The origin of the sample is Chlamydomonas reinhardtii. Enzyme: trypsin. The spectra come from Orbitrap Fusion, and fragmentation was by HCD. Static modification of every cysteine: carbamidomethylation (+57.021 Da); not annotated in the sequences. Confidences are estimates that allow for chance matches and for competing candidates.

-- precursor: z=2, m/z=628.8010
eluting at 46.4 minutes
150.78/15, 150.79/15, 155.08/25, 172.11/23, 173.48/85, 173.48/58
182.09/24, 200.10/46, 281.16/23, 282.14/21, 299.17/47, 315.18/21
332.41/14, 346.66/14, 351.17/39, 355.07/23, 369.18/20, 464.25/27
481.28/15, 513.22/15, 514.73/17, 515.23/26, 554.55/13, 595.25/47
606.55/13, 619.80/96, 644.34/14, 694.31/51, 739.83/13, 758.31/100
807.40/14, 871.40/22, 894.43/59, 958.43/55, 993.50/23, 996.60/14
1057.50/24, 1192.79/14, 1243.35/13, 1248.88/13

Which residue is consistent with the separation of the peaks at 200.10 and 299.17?
The gap is 99.07, which matches valine (V), residue mass 99.07.

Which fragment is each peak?
595.25: y5+; 758.31: y6+ +Y; 871.40: y7+ +I; 958.43: y8+ +S; 1057.50: y9+ +V; 200.10: b2+ +QA; 299.17: b3+ +V; 315.18: y3-CH4SO+; 694.31: y6-CH4SO+; 807.40: y7-CH4SO+; 894.43: y8-CH4SO+; 993.50: y9-CH4SO+; 182.09: b2-H2O+; 281.16: b3-H2O+; 282.14: b3-NH3+; 369.18: b4-NH3+; 481.28: b5-H2O+; 644.34: b6-H2O+; 172.11: a2+; 619.80: p-H2O++

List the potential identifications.
  QAVSIYTDM[Oxidation]GR (0.99)

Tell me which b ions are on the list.
b2 and b3.

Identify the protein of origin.
Uncharacterized protein (CHLRE_02g099150v5, A8I1Y7), residues 99 to 109.

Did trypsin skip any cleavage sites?
No missed sites.